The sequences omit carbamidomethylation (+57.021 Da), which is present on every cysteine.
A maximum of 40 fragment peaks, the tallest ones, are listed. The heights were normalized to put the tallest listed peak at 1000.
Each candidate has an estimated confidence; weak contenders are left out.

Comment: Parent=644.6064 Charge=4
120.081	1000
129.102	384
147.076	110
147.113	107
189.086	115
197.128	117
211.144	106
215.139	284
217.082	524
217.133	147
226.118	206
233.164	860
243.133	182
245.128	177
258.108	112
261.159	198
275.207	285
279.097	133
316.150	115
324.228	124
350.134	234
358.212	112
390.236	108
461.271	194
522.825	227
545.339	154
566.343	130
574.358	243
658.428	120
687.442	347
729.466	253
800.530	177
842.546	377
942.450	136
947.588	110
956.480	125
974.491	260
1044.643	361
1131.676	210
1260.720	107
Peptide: FINKPETGSVELESPFILLADKK
Conf.: 0.99
Modifications: none
Precursor error: +0.8 ppm
Matched intensity: 76%
Backbone bonds with an ion: 13 of 22
Termini: one end was not made by the enzyme
Residues whose order the peaks leave open: F1-I2, N3-S9, V10-L12
Explained peaks:
- 120.081: imm F
- 129.102: y1-H2O
- 147.113: y1
- 189.086: int ES-CO
- 215.139: int EL-CO
- 217.082: int ES
- 217.133: int PF-CO
- 233.164: a2
- 243.133: int EL
- 245.128: int PF
- 261.159: b2
- 275.207: y2
- 316.150: int SVE
- 358.212: int PFI
- 390.236: y3
- 461.271: y4
- 522.825: y9^2+
- 566.343: y10^2+
- 574.358: y5
- 687.442: y6
- 800.530: y7
- 947.588: y8
- 956.480: b9-H2O
- 974.491: b9
- 1044.643: y9
- 1131.676: y10
- 1260.720: y11

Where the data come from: The protease here was trypsin. The peptide ions were fragmented by HCD; the mass spectrometer was Q Exactive.